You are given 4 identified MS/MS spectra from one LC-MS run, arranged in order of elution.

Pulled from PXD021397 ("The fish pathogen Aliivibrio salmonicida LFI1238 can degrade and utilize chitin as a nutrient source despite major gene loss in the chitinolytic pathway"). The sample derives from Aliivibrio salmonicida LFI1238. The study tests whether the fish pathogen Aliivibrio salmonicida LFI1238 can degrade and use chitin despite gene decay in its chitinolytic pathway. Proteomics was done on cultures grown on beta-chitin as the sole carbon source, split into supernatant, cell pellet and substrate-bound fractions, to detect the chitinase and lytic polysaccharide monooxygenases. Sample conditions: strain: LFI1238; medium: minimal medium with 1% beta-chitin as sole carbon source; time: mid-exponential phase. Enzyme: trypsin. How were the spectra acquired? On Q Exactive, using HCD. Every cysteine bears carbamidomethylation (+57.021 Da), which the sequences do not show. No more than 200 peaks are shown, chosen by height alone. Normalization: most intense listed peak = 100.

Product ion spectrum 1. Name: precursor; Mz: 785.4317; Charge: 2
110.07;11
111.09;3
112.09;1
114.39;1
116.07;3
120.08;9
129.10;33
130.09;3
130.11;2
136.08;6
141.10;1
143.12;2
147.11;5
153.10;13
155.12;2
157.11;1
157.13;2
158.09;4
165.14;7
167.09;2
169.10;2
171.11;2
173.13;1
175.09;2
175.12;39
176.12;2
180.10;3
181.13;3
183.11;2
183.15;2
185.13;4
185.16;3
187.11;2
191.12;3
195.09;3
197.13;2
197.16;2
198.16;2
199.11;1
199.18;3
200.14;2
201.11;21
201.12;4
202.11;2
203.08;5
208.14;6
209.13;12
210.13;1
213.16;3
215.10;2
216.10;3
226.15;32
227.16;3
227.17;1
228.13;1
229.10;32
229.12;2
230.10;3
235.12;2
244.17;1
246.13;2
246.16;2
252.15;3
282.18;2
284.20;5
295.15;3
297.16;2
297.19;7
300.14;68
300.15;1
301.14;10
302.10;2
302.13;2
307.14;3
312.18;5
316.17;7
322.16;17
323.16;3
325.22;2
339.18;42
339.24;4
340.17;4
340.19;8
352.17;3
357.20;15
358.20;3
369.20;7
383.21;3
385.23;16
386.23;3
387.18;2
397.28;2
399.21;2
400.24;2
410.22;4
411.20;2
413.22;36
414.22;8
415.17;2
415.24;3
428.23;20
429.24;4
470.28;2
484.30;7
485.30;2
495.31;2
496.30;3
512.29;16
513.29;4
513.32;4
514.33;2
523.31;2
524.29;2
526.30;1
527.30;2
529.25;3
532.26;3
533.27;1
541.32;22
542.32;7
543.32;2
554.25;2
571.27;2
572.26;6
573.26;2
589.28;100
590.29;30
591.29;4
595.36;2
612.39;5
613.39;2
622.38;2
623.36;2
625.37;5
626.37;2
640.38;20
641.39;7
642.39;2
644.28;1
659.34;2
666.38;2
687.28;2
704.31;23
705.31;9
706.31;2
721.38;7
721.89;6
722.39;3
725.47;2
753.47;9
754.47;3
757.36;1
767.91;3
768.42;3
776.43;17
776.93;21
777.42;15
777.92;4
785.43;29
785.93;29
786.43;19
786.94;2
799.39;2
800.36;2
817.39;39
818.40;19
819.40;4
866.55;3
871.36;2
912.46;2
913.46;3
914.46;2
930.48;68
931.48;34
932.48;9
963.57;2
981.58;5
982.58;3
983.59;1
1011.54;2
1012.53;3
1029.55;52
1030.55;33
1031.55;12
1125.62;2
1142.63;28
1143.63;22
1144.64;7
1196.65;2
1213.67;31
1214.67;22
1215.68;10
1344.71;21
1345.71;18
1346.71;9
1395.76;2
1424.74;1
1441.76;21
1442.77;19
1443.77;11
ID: KPMALVILDGYGHR
Assignment confidence: 99%
Protein: 2,3-bisphosphoglycerate-independent phosphoglycerate mutase (gpmI, B6EHF5); Residues: 11-24; Order taken from the database: none
Ion assignments: 175.12 (y1 +R) | 312.18 (y2 +H) | 369.20 (y3 +G) | 532.26 (y4 +Y) | 589.28 (y5 +G) | 704.31 (y6 +D) | 817.39 (y7 +L) | 930.48 (y8 +I) | 1029.55 (y9 +V) | 1142.63 (y10 +L) | 1213.67 (y11 +A) | 1344.71 (y12 +M) | 1441.76 (y13 +P) | 721.38 (y13^2) | 226.15 (b2 +KP) | 357.20 (b3 +M) | 428.23 (b4 +A) | 541.32 (b5 +L) | 640.38 (b6 +V) | 753.47 (b7 +I) | 866.55 (b8 +L) | 981.58 (b9 +D) | 1395.76 (b13) | 157.11 (y1-H2O) | 158.09 (y1-NH3) | 295.15 (y2-NH3) | 352.17 (y3-NH3) | 572.26 (y5-NH3) | 687.28 (y6-NH3) | 799.39 (y7-H2O) | 800.36 (y7-NH3) | 912.46 (y8-H2O) | 913.46 (y8-NH3) | 1011.54 (y9-H2O) | 1012.53 (y9-NH3) | 1424.74 (y13-NH3) | 208.14 (b2-H2O) | 209.13 (b2-NH3) | 339.18 (b3-H2O) | 340.17 (b3-NH3) | 410.22 (b4-H2O) | 411.20 (b4-NH3) | 523.31 (b5-H2O) | 524.29 (b5-NH3) | 622.38 (b6-H2O) | 623.36 (b6-NH3) | 963.57 (b9-H2O) | 198.16 (a2) | 400.24 (a4) | 513.32 (a5) | 612.39 (a6) | 725.47 (a7) | 776.43 (parent-H2O^2) | 776.93 (parent-NH3^2) | 785.43 (parent^2) | 157.13 (internal AL-CO) | 167.09 (internal GH-CO) | 175.09 (internal MA-CO) | 185.13 (internal AL) | 185.16 (internal LV-CO) | 195.09 (internal GH) | 199.18 (internal IL-CO) | 201.11 (internal PM-CO) | 201.12 (internal LD-CO) | 203.08 (internal MA) | 213.16 (internal LV) | 227.17 (internal IL) | 229.10 (internal PM) | 229.12 (internal LD) | 284.20 (internal ALV) | 300.14 (internal PMA) | 316.17 (internal MAL) | 397.28 (internal ALVI) | 413.22 (internal PMAL) | 415.17 (internal GYGH) | 415.24 (internal MALV) | 512.29 (internal PMALV) | 625.37 (internal PMALVI) | 110.07 (imm(H)) | 112.09 (imm(R-NH3)) | 136.08 (imm(Y)) | 176.12 (y1 isotope) | 202.11 (internal PM-CO isotope) | 210.13 (b2-NH3 isotope) | 227.16 (b2 isotope) | 230.10 (internal PM isotope) | 301.14 (internal PMA isotope) | 340.19 (b3-H2O isotope) | 358.20 (b3 isotope) | 414.22 (internal PMAL isotope) | 429.24 (b4 isotope) | 513.29 (internal PMALV isotope) | 514.33 (a5 isotope) | 533.27 (y4 isotope) | 542.32 (b5 isotope) | 543.32 (b5 2nd isotope) | 573.26 (y5-NH3 isotope) | 590.29 (y5 isotope) | 591.29 (y5 2nd isotope) | 613.39 (a6 isotope) | 626.37 (internal PMALVI isotope) | 641.39 (b6 isotope) | 642.39 (b6 2nd isotope) | 705.31 (y6 isotope) | 706.31 (y6 2nd isotope) | 721.89 (y13^2 isotope) | 722.39 (y13^2 2nd isotope) | 754.47 (b7 isotope) | 777.42 (parent-NH3^2 isotope) | 777.92 (parent-NH3^2 2nd isotope) | 785.93 (parent^2 isotope) | 786.43 (parent^2 2nd isotope) | 786.94 (parent^2 3rd isotope) | 818.40 (y7 isotope) | 819.40 (y7 2nd isotope) | 914.46 (y8-NH3 isotope) | 931.48 (y8 isotope) | 932.48 (y8 2nd isotope) | 982.58 (b9 isotope) | 983.59 (b9 2nd isotope) | 1030.55 (y9 isotope) | 1031.55 (y9 2nd isotope) | 1143.63 (y10 isotope) | 1144.64 (y10 2nd isotope) | 1214.67 (y11 isotope) | 1215.68 (y11 2nd isotope) | 1345.71 (y12 isotope) | 1346.71 (y12 2nd isotope) | 1442.77 (y13 isotope) | 1443.77 (y13 2nd isotope)

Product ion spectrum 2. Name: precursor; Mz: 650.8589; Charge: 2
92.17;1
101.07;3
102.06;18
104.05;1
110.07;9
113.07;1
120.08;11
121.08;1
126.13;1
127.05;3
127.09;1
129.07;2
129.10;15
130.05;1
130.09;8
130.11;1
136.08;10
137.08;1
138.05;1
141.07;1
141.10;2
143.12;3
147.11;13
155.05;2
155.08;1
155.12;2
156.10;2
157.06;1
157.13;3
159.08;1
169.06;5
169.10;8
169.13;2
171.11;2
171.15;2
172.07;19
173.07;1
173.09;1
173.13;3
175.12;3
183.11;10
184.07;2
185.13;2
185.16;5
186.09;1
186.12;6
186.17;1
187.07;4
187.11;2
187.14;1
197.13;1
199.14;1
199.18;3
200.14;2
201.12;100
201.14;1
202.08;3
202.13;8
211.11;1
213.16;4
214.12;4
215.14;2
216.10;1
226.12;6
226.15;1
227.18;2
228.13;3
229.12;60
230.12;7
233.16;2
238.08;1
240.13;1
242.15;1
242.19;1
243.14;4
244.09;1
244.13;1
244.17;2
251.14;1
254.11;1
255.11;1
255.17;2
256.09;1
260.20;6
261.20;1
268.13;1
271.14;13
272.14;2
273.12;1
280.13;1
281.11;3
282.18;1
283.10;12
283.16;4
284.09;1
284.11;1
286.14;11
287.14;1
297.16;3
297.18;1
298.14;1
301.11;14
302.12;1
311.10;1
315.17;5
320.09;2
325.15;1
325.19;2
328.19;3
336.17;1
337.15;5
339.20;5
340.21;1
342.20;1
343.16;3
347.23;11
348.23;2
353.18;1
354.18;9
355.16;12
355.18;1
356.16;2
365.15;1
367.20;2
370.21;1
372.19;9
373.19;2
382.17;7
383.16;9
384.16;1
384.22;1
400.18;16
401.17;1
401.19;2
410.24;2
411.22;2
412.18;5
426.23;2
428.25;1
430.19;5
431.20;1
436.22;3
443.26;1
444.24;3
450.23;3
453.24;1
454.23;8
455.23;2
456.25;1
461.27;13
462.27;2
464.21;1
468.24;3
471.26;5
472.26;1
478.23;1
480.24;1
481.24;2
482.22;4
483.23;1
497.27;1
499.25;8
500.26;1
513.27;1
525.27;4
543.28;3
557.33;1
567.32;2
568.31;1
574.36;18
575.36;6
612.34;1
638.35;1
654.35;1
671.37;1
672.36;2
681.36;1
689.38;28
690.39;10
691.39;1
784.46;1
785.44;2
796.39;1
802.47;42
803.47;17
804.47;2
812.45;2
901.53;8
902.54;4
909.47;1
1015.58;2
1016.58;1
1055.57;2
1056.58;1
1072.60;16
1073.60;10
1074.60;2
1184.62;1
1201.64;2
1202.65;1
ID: VEGNVIDLNSLK
Assignment confidence: 99%
Protein: Large ribosomal subunit protein uL15 (rplO, B6EPU4); Residues: 85-96; Order taken from the database: none
Ion assignments: 147.11 (y1 +K) | 260.20 (y2 +L) | 347.23 (y3 +S) | 461.27 (y4 +N) | 574.36 (y5 +L) | 689.38 (y6 +D) | 802.47 (y7 +I) | 901.53 (y8 +V) | 1015.58 (y9 +N) | 1072.60 (y10 +G) | 1201.64 (y11 +E) | 229.12 (b2 +VE) | 286.14 (b3 +G) | 400.18 (b4 +N) | 499.25 (b5 +V) | 612.34 (b6 +I) | 129.10 (y1-H2O) | 130.09 (y1-NH3) | 242.19 (y2-H2O) | 443.26 (y4-H2O) | 444.24 (y4-NH3) | 557.33 (y5-NH3) | 671.37 (y6-H2O) | 672.36 (y6-NH3) | 784.46 (y7-H2O) | 785.44 (y7-NH3) | 1055.57 (y10-NH3) | 1184.62 (y11-NH3) | 211.11 (b2-H2O) | 268.13 (b3-H2O) | 382.17 (b4-H2O) | 383.16 (b4-NH3) | 481.24 (b5-H2O) | 482.22 (b5-NH3) | 201.12 (a2) | 372.19 (a4) | 471.26 (a5) | 159.08 (internal EG-CO) | 169.06 (internal EG-H2O) | 172.07 (internal GN) | 184.07 (internal NS-H2O) | 185.16 (internal VI-CO) | 186.12 (internal NV-CO) | 187.07 (internal EG) | 200.14 (internal LN-CO) | 202.08 (internal NS) | 213.16 (internal VI) | 214.12 (internal NV) | 228.13 (internal LN) | 271.14 (internal GNV) | 283.10 (internal EGN-H2O) | 297.16 (internal LNS-H2O) | 301.11 (internal EGN) | 315.17 (internal LNS) | 328.19 (internal VID) | 342.20 (internal IDL) | 343.16 (internal DLN) | 384.22 (internal GNVI) | 428.25 (internal LNSL) | 430.19 (internal DLNS) | 456.25 (internal IDLN) | 102.06 (imm(E)) | 130.11 (y1-H2O isotope) | 173.07 (internal GN isotope) | 186.17 (internal VI-CO isotope) | 202.13 (a2 isotope) | 230.12 (b2 isotope) | 261.20 (y2 isotope) | 272.14 (internal GNV isotope) | 284.11 (internal EGN-H2O isotope) | 287.14 (b3 isotope) | 302.12 (internal EGN isotope) | 348.23 (y3 isotope) | 373.19 (a4 isotope) | 384.16 (b4-NH3 isotope) | 401.19 (b4 isotope) | 431.20 (internal DLNS isotope) | 462.27 (y4 isotope) | 472.26 (a5 isotope) | 483.23 (b5-NH3 isotope) | 500.26 (b5 isotope) | 575.36 (y5 isotope) | 690.39 (y6 isotope) | 691.39 (y6 2nd isotope) | 803.47 (y7 isotope) | 804.47 (y7 2nd isotope) | 902.54 (y8 isotope) | 1016.58 (y9 isotope) | 1056.58 (y10-NH3 isotope) | 1073.60 (y10 isotope) | 1074.60 (y10 2nd isotope) | 1202.65 (y11 isotope)

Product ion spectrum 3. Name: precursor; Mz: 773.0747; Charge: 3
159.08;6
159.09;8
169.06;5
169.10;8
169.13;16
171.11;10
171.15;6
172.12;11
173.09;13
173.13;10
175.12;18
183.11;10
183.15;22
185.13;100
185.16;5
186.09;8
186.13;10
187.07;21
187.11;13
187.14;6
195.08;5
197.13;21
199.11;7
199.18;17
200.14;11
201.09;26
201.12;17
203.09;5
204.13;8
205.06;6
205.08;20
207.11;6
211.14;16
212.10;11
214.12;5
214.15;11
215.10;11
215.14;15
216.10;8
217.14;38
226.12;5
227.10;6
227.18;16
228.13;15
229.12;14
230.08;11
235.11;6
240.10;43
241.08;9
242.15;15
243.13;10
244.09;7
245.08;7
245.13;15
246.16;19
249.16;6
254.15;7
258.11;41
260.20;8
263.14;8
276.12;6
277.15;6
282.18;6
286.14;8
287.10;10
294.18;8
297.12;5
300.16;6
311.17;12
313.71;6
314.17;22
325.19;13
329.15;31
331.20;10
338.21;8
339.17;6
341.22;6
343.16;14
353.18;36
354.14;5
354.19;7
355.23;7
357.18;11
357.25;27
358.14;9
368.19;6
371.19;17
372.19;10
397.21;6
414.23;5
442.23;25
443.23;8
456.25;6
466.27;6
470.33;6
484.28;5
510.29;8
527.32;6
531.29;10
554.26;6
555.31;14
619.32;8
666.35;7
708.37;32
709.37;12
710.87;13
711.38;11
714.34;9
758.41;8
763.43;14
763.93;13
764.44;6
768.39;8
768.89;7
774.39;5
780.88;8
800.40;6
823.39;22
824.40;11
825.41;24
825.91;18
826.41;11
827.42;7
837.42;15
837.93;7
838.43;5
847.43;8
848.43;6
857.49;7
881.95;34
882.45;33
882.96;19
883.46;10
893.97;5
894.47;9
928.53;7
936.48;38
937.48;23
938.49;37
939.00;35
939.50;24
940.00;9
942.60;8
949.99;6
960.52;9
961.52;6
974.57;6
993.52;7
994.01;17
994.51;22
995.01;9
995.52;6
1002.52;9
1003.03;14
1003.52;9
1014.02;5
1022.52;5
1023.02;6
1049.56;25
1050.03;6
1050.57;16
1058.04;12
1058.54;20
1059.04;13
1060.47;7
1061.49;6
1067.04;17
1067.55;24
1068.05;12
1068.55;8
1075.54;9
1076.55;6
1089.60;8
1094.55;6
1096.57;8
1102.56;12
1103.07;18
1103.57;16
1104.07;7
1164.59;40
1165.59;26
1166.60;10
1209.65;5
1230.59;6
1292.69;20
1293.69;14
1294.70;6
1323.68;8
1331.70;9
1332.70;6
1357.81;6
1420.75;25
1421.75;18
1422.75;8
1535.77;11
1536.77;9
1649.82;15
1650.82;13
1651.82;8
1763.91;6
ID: LAEQLLNDGAKDILDRLYADA
Assignment confidence: 99%
Protein: Porphobilinogen deaminase (hemC, B6EPK1); Residues: 291-311; Order taken from the database: G9-A10, R16-Y18, D20-A21
Ion assignments: 205.08 (y2 +DA) | 276.12 (y3 +A) | 708.37 (y6 +RLY) | 823.39 (y7 +D) | 936.48 (y8 +L) | 1049.56 (y9 +I) | 1164.59 (y10 +D) | 1292.69 (y11 +K) | 1420.75 (y13 +GA) | 710.87 (y13^2) | 1535.77 (y14 +D) | 768.39 (y14^2) | 1649.82 (y15 +N) | 825.41 (y15^2) | 881.95 (y16^2 +L) | 938.49 (y17^2 +L) | 1002.52 (y18^2 +Q) | 1067.04 (y19^2 +E) | 1102.56 (y20^2 +A) | 185.13 (b2 +LA) | 314.17 (b3 +E) | 442.23 (b4 +Q) | 555.31 (b5 +L) | 187.07 (y2-H2O) | 258.11 (y3-H2O) | 993.52 (y18-H2O^2) | 994.01 (y18-NH3^2) | 1058.04 (y19-H2O^2) | 1058.54 (y19-NH3^2) | 414.23 (a4) | 527.32 (a5) | 173.09 (internal AE-CO) | 199.18 (internal LL-CO) | 200.14 (internal AK) | 201.09 (internal AE) | 201.12 (internal DI-CO) | 207.11 (internal YA-CO) | 214.15 (internal QL-CO) | 227.18 (internal LL) | 228.13 (internal LN) | 229.12 (internal DI) | 230.08 (internal ND) | 235.11 (internal YA) | 242.15 (internal QL) | 244.09 (internal DGA) | 249.16 (internal LY-CO) | 277.15 (internal LY) | 287.10 (internal NDG) | 329.15 (internal AEQ) | 341.22 (internal LLN) | 343.16 (internal LND) | 353.18 (internal EQL-H2O) | 355.23 (internal QLL) | 358.14 (internal NDGA) | 371.19 (internal EQL) | 372.19 (internal DGAK) | 456.25 (internal LLND) | 484.28 (internal EQLL) | 186.13 (b2 isotope) | 354.19 (internal EQL-H2O isotope) | 443.23 (b4 isotope) | 709.37 (y6 isotope) | 711.38 (y13^2 isotope) | 768.89 (y14^2 isotope) | 824.40 (y7 isotope) | 825.91 (y15^2 isotope) | 826.41 (y15^2 2nd isotope) | 882.45 (y16^2 isotope) | 882.96 (y16^2 2nd isotope) | 883.46 (y16^2 3rd isotope) | 937.48 (y8 isotope) | 939.00 (y17^2 isotope) | 939.50 (y17^2 2nd isotope) | 940.00 (y17^2 3rd isotope) | 994.51 (y18-NH3^2 isotope) | 995.01 (y18-NH3^2 2nd isotope) | 995.52 (y18-NH3^2 3rd isotope) | 1003.03 (y18^2 isotope) | 1003.52 (y18^2 2nd isotope) | 1050.57 (y9 isotope) | 1059.04 (y19-NH3^2 isotope) | 1067.55 (y19^2 isotope) | 1068.05 (y19^2 2nd isotope) | 1068.55 (y19^2 3rd isotope) | 1103.07 (y20^2 isotope) | 1103.57 (y20^2 2nd isotope) | 1104.07 (y20^2 3rd isotope) | 1165.59 (y10 isotope) | 1166.60 (y10 2nd isotope) | 1293.69 (y11 isotope) | 1294.70 (y11 2nd isotope) | 1421.75 (y13 isotope) | 1422.75 (y13 2nd isotope) | 1536.77 (y14 isotope) | 1650.82 (y15 isotope) | 1651.82 (y15 2nd isotope)

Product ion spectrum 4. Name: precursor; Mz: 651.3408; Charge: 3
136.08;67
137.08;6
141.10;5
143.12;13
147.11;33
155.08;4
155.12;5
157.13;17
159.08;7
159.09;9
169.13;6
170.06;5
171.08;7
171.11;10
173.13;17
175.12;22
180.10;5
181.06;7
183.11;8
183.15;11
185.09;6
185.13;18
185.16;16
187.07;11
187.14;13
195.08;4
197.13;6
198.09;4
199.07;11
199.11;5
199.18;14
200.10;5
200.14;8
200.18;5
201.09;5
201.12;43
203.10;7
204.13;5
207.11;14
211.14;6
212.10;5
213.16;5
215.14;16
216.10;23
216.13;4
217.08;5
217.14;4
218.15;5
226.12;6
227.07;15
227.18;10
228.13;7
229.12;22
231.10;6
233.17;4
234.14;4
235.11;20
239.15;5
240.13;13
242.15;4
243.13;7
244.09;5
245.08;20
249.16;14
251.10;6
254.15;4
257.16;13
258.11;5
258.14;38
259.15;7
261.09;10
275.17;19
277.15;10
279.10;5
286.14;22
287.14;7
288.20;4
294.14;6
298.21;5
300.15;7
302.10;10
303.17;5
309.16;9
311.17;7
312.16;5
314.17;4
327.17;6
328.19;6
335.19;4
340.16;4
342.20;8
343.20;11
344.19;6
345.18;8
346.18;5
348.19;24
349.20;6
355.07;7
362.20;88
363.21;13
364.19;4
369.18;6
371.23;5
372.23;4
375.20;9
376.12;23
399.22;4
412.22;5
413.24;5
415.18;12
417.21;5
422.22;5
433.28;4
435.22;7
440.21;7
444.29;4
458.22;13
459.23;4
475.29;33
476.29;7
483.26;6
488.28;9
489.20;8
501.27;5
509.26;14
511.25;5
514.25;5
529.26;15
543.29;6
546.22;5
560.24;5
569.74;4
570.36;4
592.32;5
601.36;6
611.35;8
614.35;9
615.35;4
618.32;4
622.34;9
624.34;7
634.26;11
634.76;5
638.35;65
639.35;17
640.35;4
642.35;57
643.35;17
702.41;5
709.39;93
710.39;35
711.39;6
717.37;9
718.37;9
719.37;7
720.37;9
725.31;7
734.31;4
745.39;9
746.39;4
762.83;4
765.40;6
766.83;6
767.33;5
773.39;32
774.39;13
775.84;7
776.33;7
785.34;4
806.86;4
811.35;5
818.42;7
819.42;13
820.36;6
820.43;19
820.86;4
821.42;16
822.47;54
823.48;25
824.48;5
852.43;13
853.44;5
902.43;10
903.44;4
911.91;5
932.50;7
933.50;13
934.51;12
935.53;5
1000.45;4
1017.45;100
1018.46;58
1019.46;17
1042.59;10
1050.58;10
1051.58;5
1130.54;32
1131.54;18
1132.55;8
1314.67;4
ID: KVDDALMEDILAYISQK
Assignment confidence: 99%
Protein: Plasmid partition protein (VSAL_II1104, B6EPZ2); Residues: 306-322; Order taken from the database: K1-D3
Ion assignments: 147.11 (y1 +K) | 275.17 (y2 +Q) | 362.20 (y3 +S) | 475.29 (y4 +I) | 638.35 (y5 +Y) | 709.39 (y6 +A) | 822.47 (y7 +L) | 1050.58 (y9 +DI) | 343.20 (b3 +KVD) | 458.22 (b4 +D) | 529.26 (b5 +A) | 642.35 (b6 +L) | 773.39 (b7 +M) | 902.43 (b8 +E) | 1017.45 (b9 +D) | 1130.54 (b10 +I) | 1314.67 (b12 +LA) | 257.16 (y2-H2O) | 258.14 (y2-NH3) | 344.19 (y3-H2O) | 345.18 (y3-NH3) | 211.14 (b2-NH3) | 440.21 (b4-H2O) | 511.25 (b5-H2O) | 624.34 (b6-H2O) | 200.18 (a2) | 501.27 (a5) | 614.35 (a6) | 745.39 (a7) | 157.13 (internal AL-CO) | 159.08 (internal DA-CO) | 173.13 (internal IS-CO) | 183.11 (internal IS-H2O) | 185.13 (internal AL) | 187.07 (internal DA) | 198.09 (internal SQ-H2O) | 199.18 (internal IL-CO) | 201.12 (internal IS) | 207.11 (internal AY-CO) | 216.10 (internal SQ) | 217.08 (internal ED-CO) | 227.07 (internal ED-H2O) | 227.18 (internal IL) | 229.12 (internal DI) | 235.11 (internal AY) | 245.08 (internal ED) | 249.16 (internal YI-CO) | 261.09 (internal ME) | 277.15 (internal YI) | 298.21 (internal ILA) | 300.15 (internal DAL) | 302.10 (internal DDA) | 342.20 (internal DIL) | 346.18 (internal YIS-H2O) | 348.19 (internal LAY) | 364.19 (internal YIS) | 376.12 (internal MED) | 413.24 (internal DILA) | 415.18 (internal DDAL) | 435.22 (internal AYIS) | 489.20 (internal LMED) | 136.08 (imm(Y)) | 137.08 (imm(Y) isotope) | 259.15 (y2-NH3 isotope) | 349.20 (internal LAY isotope) | 363.21 (y3 isotope) | 459.23 (b4 isotope) | 476.29 (y4 isotope) | 615.35 (a6 isotope) | 639.35 (y5 isotope) | 640.35 (y5 2nd isotope) | 643.35 (b6 isotope) | 710.39 (y6 isotope) | 711.39 (y6 2nd isotope) | 746.39 (a7 isotope) | 774.39 (b7 isotope) | 823.48 (y7 isotope) | 824.48 (y7 2nd isotope) | 903.44 (b8 isotope) | 1018.46 (b9 isotope) | 1019.46 (b9 2nd isotope) | 1051.58 (y9 isotope) | 1131.54 (b10 isotope) | 1132.55 (b10 2nd isotope)